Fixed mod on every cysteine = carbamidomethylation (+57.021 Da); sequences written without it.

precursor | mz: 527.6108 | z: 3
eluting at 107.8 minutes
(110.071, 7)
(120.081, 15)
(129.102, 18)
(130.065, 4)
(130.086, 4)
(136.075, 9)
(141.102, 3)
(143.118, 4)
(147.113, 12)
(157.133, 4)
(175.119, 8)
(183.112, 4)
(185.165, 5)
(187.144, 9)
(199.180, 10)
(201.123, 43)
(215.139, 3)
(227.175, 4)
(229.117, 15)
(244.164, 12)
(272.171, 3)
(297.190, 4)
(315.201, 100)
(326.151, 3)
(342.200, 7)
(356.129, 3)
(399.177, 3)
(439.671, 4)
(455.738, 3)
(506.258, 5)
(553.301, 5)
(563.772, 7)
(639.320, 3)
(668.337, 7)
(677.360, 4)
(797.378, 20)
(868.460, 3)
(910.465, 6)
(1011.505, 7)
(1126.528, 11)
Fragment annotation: 175.119 [y1]; 553.301 [y4]; 668.337 [y5]; 797.378 [y6]; 910.465 [y7]; 455.738 [y7(2+)]; 1011.505 [y8]; 506.258 [y8(2+)]; 1126.528 [y9]; 563.772 [y9(2+)]; 229.117 [b2]; 342.200 [b3]; 201.123 [a2]; 136.075 [imm(Y)]
Proposed sequence: DILLDTIEDSYKR
How sure: high, 99%
Modified residues: none | Formula: C69H113N17O25 | Precursor mass error: +0.8 ppm | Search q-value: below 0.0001 | Protein: RNA helicase (BATR1942_21115, A0ABM5M4F1) | Organism: Bacillus atrophaeus | Measured neutral mass: 1579.811 Da

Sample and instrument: The sample originates from Bacillus atrophaeus ATCC 9372. Sample details: strain: ATCC 9372; material: spores; extract: SDS-PAGE single band, trypsin digest. Protease for the digest: trypsin. Mass spectrometer: Q Exactive HF.